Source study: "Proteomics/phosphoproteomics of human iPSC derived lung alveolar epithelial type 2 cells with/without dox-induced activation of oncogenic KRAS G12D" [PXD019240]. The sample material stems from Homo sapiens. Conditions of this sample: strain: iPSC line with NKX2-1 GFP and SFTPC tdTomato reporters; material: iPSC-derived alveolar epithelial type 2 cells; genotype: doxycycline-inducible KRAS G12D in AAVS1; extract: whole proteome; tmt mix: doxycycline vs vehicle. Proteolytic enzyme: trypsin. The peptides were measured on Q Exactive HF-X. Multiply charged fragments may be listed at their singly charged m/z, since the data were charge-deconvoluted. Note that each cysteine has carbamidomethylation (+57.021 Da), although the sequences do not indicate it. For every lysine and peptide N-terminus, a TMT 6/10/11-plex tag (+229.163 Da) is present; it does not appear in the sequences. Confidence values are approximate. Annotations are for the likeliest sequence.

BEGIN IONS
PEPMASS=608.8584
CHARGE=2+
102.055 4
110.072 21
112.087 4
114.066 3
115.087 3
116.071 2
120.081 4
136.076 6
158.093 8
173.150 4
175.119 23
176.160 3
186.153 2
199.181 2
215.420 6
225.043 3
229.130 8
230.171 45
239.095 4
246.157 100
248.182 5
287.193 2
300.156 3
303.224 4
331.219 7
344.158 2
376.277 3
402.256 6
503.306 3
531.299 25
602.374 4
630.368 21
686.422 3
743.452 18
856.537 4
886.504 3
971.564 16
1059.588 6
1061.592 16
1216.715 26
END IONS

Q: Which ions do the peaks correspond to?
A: 175.12 is y1, 246.16 is y2, 686.42 is y6, 886.50 is y8, 331.22 is b1, 402.26 is b2, 531.30 is b3, 630.37 is b4, 743.45 is b5, 856.54 is b6, 971.56 is b7, 158.09 is y1-NH3, 229.13 is y2-NH3, 344.16 is y3-NH3, 303.22 is a1, 503.31 is a3, 602.37 is a4, 1216.72 is precursor, 300.16 is int AEV, 102.06 is immonium E, 112.09 is immonium R-NH3, 230.17 is whole tag

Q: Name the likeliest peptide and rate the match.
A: TAEVLLDAR
Conf.: 0.99

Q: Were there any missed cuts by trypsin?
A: Zero.

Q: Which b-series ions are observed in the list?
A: b1, b2, b3, b4, b5, b6 and b7.

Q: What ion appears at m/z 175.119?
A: m/z 175.119 is labelled y1, which refers to the last residue (R), charge 1+.

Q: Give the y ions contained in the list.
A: y1, y2, y6 and y8.